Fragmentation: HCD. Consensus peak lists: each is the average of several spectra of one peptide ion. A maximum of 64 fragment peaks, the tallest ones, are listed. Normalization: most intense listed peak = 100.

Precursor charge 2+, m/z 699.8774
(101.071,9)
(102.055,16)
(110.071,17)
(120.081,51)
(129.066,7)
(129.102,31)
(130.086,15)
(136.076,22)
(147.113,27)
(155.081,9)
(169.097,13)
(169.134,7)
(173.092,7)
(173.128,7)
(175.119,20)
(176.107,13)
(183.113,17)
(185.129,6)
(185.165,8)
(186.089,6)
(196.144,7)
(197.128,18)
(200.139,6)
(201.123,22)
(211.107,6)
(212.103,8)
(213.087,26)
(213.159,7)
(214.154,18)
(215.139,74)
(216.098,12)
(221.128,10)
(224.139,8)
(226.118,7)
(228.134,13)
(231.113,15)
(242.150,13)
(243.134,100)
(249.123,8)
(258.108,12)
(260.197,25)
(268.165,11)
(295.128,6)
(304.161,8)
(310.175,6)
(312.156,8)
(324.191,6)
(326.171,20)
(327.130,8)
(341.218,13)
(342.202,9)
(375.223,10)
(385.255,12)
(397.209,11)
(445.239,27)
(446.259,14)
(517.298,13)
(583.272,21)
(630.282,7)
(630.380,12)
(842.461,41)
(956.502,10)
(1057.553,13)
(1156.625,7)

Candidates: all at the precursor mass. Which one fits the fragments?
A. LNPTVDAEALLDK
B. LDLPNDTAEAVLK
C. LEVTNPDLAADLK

Option C. b and y ions matched: 3 for A, 5 for B and 12 for C.

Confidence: confident
Matched peaks:
y1 147.11
y2 260.20
y3 375.22
y4 446.26
y5 517.30
y6 630.38
y8 842.46
y9 956.50
y10 1057.55
y11 1156.63
b2 243.13
b3 342.20
y1-H2O 129.10
y1-NH3 130.09
b3-H2O 324.19
a2 215.14
AAD internal 258.11
PDL internal 326.17
NPD internal 327.13
PDLA internal 397.21
PDLAAD internal 583.27
imm. E 102.06